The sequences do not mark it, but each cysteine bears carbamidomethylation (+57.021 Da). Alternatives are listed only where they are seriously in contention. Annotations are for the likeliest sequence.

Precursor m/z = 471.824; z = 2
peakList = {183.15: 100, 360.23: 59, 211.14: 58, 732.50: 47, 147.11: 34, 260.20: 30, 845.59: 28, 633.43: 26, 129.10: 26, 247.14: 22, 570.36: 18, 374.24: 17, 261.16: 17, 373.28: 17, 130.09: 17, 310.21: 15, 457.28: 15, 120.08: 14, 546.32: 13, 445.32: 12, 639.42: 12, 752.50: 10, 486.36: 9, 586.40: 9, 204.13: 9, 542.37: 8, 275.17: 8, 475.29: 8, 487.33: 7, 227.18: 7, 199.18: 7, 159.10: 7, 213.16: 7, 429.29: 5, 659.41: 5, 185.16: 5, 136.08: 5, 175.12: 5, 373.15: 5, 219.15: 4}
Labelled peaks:
* 120.08 = F immonium
* 129.10 = y1-H2O+
* 130.09 = y1-NH3+
* 147.11 = y1+
* 183.15 = a2+
* 185.16 = internal-LV-CO
* 199.18 = internal-LI-CO
* 211.14 = b2+
* 213.16 = internal-LV
* 219.15 = internal-VF-CO
* 227.18 = internal-LI
* 247.14 = internal-VF
* 260.20 = y2+
* 261.16 = internal-FL
* 310.21 = b3+
* 360.23 = internal-LVF
* 373.28 = y3+
* 374.24 = internal-FLI
* 429.29 = a4+
* 457.28 = b4+
* 486.36 = y4+
* 487.33 = internal-FLIL
* 542.37 = a5+
* 570.36 = b5+
* 633.43 = y5+
* 732.50 = y6+
* 845.59 = y7+
Proposed peptides:
#1 PLVFLILK: 0.99
PTMs: none; Share of listed intensity explained: 85%; Bonds covered: 7 of 7; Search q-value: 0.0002; Measured neutral mass: 941.633 Da; Residues the ladder does not order: none

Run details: Proteolysis was carried out with trypsin. Instrument used: Orbitrap Exploris 480. Fragmentation used: HCD.